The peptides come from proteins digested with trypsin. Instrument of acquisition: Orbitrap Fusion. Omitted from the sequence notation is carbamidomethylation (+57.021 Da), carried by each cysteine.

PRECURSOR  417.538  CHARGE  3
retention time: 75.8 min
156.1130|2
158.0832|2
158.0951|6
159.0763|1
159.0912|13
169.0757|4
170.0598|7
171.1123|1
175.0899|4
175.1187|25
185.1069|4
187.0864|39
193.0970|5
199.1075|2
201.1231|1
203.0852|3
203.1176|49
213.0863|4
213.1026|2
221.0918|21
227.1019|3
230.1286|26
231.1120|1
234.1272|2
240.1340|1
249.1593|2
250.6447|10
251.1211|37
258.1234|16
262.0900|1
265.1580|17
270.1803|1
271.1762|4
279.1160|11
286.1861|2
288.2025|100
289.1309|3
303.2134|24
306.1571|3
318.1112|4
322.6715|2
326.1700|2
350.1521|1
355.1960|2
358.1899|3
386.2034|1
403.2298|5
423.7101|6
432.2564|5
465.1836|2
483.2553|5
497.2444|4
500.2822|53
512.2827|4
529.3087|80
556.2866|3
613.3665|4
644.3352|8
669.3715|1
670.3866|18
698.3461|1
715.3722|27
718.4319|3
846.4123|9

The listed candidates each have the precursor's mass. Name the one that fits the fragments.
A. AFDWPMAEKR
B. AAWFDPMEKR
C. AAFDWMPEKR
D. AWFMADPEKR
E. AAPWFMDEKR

It's D: AWFMADPEKR. Matches (b and y ions) = 3 for A, 3 for B, 7 for C, 13 for D and 4 for E.

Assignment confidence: very strong
Peak identities:
159.0912	W immonium
175.1187	y(1)
230.1286	a(2)
258.1234	b(2)
265.1580	y(4)++
286.1861	y(2)-NH3
303.2134	y(2)
318.1112	internal-MAD
322.6715	y(5)++
350.1521	internal-FMA
355.1960	internal-PEK
358.1899	y(6)++
423.7101	y(7)++
432.2564	y(3)
497.2444	y(8)++
512.2827	y(4)-NH3
529.3087	y(4)
644.3352	y(5)
698.3461	y(6)-NH3
715.3722	y(6)
846.4123	y(7)
Another precursor seems to contribute: YGIPDLR/2 at m/z 417.23, with b(2) 221.0918, y(2) 288.2025, y(3) 403.2298, y(4) 500.2822, y(5) 613.3665, y(6) 670.3866